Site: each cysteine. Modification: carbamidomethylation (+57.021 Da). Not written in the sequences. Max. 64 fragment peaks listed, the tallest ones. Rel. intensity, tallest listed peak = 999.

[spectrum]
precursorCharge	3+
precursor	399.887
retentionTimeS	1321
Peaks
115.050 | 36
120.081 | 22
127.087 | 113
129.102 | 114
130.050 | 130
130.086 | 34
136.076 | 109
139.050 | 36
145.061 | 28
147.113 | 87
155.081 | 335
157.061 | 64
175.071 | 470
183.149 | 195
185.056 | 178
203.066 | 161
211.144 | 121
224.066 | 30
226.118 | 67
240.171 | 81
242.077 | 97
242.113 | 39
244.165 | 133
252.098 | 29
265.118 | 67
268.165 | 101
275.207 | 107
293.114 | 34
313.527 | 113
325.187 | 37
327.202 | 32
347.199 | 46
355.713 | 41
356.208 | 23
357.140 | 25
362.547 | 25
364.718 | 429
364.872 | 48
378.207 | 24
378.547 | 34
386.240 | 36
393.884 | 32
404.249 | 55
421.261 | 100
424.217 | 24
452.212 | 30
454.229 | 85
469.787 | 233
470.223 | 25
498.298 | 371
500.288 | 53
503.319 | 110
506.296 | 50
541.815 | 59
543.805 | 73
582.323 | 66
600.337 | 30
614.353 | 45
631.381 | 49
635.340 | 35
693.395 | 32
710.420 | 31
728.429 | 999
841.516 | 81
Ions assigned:
728.429	y6
175.071	a2
364.718	y6^2
498.298	y9^2
155.081	int GP
469.787	y8^2
183.149	int PL-28
185.056	b2-18
203.066	b2
211.144	int PL
129.102	y1-18
127.087	int GP-28
313.527	y8^3
503.319	y4
275.207	y2
268.165	int GPL
421.261	y7^2
242.077	b3-18
147.113	y1
454.229	int PQVE
841.516	y7
226.118	int PQ
582.323	int PQVEK
541.815	y10^2
404.249	y3
631.381	y5
614.353	y5-17
355.713	y6-18^2
242.113	int SGP
325.187	int PQV
386.240	y3-18
130.086	y1-17
393.884	p-18^3
710.420	y6-18
452.212	b5-18
145.061	int SG
470.223	b5
357.140	b4
356.208	y6-17^2
Matches:
  DSGPLPQVEKK (0.99)
Modified residues: none; Stretches of unproven order: none

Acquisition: The sample: run type: standard. MS2 fragmentation method: HCD. Source: synthetic peptides.